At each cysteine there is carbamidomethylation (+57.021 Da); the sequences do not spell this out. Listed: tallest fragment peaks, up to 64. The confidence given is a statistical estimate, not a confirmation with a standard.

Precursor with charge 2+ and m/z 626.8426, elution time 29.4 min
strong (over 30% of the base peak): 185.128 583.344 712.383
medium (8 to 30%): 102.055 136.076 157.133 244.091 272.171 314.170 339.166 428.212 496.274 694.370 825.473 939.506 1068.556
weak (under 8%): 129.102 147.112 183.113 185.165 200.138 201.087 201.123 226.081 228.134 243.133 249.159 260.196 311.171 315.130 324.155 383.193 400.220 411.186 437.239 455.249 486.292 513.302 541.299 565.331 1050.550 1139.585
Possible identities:
1. LAENIEPPEIK (prob. 0.99)
Modifications: none
Mass error: -0.3 ppm
Share of listed intensity explained: 85%
Cleavages seen: 9 of 10
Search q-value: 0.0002
Order taken from the database: P8-E9
Ions assigned: 102.055 is imm. E, 129.102 is y1-H2O, 147.112 is y1, 157.133 is a2, 185.128 is b2, 200.138 is int. NI-CO, 201.087 is int. AE, 226.081 is int. EN-H2O, 228.134 is int. NI, 243.133 is int. IE, 244.091 is int. EN, 260.196 is y2, 314.170 is b3, 315.130 is int. AEN, 324.155 is int. EPP, 400.220 is a4, 411.186 is b4-NH3, 428.212 is b4, 437.239 is int. IEPP, 486.292 is y4, 513.302 is a5, 541.299 is b5, 565.331 is y5-H2O, 583.344 is y5, 694.370 is y6-H2O, 712.383 is y6, 825.473 is y7, 939.506 is y8, 1050.550 is y9-H2O, 1068.556 is y9, 1139.585 is y10

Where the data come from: The sample: material: salivary glands (mature females); extract: soluble protein, trypsin digest. The sample was digested using trypsin. Instrument: Q Exactive Plus.